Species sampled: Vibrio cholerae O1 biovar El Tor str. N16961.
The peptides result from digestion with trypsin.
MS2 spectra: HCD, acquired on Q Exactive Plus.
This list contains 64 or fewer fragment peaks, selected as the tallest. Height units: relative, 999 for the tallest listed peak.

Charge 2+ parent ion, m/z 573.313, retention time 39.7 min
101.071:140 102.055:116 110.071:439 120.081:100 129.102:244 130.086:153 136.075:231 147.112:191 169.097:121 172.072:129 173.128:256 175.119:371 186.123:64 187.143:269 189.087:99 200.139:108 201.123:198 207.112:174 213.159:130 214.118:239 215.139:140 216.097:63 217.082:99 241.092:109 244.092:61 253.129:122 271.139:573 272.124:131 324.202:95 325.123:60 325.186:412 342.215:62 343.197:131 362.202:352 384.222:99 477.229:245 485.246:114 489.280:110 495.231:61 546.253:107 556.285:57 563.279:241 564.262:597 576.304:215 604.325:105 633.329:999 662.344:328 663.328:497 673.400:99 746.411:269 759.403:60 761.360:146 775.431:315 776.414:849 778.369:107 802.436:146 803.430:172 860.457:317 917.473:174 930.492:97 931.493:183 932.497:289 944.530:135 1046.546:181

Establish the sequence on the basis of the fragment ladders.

Precursor (2+) at m/z 573.313: neutral mass 1144.611 Da.

y series, reading in from the C-terminus, initial value water plus a proton (19.018):
y1 147.112: +128.094 = K
y? 362.202: +215.090 = possibly N + T, or Q + S (order not shown)
y? 477.229: +115.027 = a mass that would fit D
y? 564.262: +87.033 = S
y? 663.328: +99.066 = V
y? 776.414: +113.086 = L/I
y? 932.497: +156.083 = possibly R, or G + V (order not shown)
y? 1046.546: +114.049 = N
What is left from the last y ion to MH+: 99.07 = V

Series: b; read from: N-terminus; start: a proton (1.007):
b2 214.118: +213.111 = possibly G + R, or N + V (order not shown)
b3 271.139: +57.021 = G

Across the two ladders, b 271.139 to the complement of y 776.414: 99.07 = V

Result: VNGVLVS[115.027][215.090]K, incomplete where a mass is shown. Leu and Ile weigh the same, so both are written L.

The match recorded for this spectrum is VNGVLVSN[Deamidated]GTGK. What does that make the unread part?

115.027 Da is N[Deamidated], whose residues add up to 115.027.
215.090 Da is GTG, whose residues add up to 215.091.
The whole peptide comes to 1144.609 Da, against 1144.611 measured.

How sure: near certain
Annotated peaks: y1 = 147.112, y4 = 362.202, y5 = 477.229, y6 = 564.262, y7 = 663.328, y8 = 776.414, y10 = 932.497, y11 = 1046.546, b2 = 214.118, b3 = 271.139, y1-18 = 129.102, y1-17 = 130.086, y6-18 = 546.253, b3-18 = 253.129, a2 = 186.123, internal GTG = 216.097, internal NGVL = 384.222